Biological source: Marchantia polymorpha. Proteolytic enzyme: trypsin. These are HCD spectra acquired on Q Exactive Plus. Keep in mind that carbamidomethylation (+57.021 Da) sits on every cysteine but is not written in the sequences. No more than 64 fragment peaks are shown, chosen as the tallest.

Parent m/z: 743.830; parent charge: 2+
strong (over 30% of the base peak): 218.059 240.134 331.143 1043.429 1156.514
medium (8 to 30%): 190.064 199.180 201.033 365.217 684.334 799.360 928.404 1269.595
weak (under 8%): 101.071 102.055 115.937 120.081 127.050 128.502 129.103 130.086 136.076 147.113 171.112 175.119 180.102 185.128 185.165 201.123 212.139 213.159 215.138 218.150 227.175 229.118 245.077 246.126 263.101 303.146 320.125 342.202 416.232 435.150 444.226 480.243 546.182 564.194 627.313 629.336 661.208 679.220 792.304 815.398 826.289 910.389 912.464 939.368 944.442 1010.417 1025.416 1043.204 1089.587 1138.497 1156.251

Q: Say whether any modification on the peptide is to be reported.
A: No modification to report.

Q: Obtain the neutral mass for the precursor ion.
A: It is 1485.645 Da, since (m/z − 1.00728) × 2 gives that value.

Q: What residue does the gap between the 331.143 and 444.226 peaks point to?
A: The residue matching the gap of 113.083 is leucine or isoleucine (L/I), residue mass 113.084.

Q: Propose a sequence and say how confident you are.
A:
  GCIIDEDGFDFAK (99%)

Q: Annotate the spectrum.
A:
ion	m/z
imm(E)	102.055
imm(F)	120.081
y1-18	129.103
y1-17	130.086
y1	147.113
a2	190.064
int. II-28	199.180
y2-17	201.123
b2	218.059
y2	218.150
int. II	227.175
int. ID	229.118
int. DE	245.077
int. FD	263.101
a3	303.146
int. DGF	320.125
b3	331.143
int. IID	342.202
y3	365.217
a4	416.232
int. DGFD	435.150
b4	444.226
y4	480.243
y5	627.313
y6	684.334
y7	799.360
y8-18	910.389
y8	928.404
y9-18	1025.416
y9	1043.429
y10-18	1138.497
y10	1156.514
y11	1269.595

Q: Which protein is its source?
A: glutamate dehydrogenase (NADP(+)) (AXG93_3612s1260, A0A176WCK9), residues 528 to 540; the same sequence is also encoded elsewhere (other genes: 1).

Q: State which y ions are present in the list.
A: y1, y2, y3, y4, y5, y6, y7, y8, y9, y10 and y11.

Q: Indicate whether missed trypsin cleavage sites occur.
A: No.